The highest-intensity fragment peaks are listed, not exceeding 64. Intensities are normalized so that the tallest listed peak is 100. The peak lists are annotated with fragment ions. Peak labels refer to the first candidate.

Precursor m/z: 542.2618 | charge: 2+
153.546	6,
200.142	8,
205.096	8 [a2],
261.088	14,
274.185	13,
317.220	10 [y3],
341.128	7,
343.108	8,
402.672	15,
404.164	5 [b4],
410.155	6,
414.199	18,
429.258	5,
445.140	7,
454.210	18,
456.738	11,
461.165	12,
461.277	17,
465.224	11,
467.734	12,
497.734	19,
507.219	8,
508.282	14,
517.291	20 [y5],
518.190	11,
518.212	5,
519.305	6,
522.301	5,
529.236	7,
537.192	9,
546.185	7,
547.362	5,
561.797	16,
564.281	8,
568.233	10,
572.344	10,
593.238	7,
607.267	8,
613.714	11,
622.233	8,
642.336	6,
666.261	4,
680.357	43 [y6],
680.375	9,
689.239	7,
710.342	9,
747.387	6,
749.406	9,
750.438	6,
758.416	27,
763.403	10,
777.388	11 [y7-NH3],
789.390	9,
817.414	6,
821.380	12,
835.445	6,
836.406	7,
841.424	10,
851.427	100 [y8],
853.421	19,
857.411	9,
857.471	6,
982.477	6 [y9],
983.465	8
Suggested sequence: TMGNYAELGK - 99%
Modifications: none
Error: +2.2 ppm
Matched intensity: 27%
Bonds covered: 5 of 9
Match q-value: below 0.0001
Order not shown by the fragments: G3-N4, A6-E7, L8-K10

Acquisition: The specimen is from Flavobacterium johnsoniae. Experimental condition: medium: CYE medium. The sample was digested using trypsin. Instrument of acquisition: timsTOF Pro.